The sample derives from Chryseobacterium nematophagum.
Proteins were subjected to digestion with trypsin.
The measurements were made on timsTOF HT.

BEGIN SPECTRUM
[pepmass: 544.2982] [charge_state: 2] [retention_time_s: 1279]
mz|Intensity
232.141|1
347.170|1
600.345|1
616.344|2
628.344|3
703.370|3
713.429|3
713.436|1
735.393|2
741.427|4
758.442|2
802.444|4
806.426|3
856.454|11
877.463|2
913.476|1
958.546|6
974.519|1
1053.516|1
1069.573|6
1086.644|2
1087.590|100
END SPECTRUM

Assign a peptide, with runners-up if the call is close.
ERVSGVLN[+0.9840]GR
Match confidence: 0.99

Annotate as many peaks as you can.
  232.141 y(2)
  347.170 y(3)
  616.344 y(6)
  703.370 y(7)
  802.444 y(8)
  958.546 y(9)
  628.344 b(6)
  741.427 b(7)
  856.454 b(8)
  913.476 b(9)
  600.345 a(6)
  713.436 a(7)
  1087.590 prec

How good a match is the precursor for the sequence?
The theoretical value, m/z 544.2964, yields a relative error of +3.4 ppm.